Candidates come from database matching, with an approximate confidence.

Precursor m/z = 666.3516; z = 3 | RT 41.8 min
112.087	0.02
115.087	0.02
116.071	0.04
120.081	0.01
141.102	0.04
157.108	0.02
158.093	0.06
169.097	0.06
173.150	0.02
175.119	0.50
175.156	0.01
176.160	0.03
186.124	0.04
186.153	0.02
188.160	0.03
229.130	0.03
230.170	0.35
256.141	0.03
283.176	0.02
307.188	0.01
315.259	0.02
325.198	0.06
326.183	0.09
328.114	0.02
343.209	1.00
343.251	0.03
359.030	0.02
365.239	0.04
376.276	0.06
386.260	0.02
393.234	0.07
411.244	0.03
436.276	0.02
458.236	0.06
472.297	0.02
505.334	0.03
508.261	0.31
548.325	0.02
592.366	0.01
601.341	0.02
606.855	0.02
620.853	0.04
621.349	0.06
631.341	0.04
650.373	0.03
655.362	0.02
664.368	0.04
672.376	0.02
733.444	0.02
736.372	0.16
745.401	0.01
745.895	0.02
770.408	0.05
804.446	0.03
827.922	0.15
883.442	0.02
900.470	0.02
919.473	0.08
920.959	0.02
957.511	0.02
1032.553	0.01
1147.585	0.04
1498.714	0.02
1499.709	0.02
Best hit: (tmt)-YDLDFK(tmt)SPDDPAR
P(correct): 99%
Modified residues: a TMT 6/10/11-plex tag on the N-terminus and a TMT 6/10/11-plex tag on K6
Bond coverage: 10 of 12
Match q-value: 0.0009
From protein: Beta-enolase (Eno3, P21550)
Protein positions: 257-269
Species: Mus musculus
Matched peaks: imm R-NH3 112.09; imm F 120.08; int(PA-CO) 141.10; y_1-H2O 157.11; y_1-NH3 158.09; int(PA) 169.10; y_1 175.12; y_2-NH3 229.13; intact tag 230.17; y_3-H2O 325.20; y_3-NH3 326.18; int(PDD) 328.11; y_3 343.21; a_1 365.24; b_1 393.23; y_4 458.24; int(FK(tmt)) 505.33; b_2 508.26; int(FK(tmt)S) 592.37; b_6 2+ 620.85; b_3 621.35; y_9 2+ 631.34; b_7-H2O 2+ 655.36; b_7 2+ 664.37; int(LDFK(tmt)) 733.44; b_4 736.37; y_11 2+ 745.40; b_9 2+ 770.41; b_10 2+ 827.92; b_5 883.44

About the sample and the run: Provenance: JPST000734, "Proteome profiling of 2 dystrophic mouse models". Sampled organism(s): Mus musculus. Recorded for this sample: strain: C57BL/6 background; material: tibialis anterior muscle; health: mixed: healthy and Duchenne muscular dystrophy models; time: 80 weeks of age; multiplexed genotypes: wild type, mdx, mdx52 (3 mice each); fraction: IEF fraction 12. Proteolytic enzyme: trypsin. Spectra were acquired by HCD fragmentation; the instrument was Q Exactive.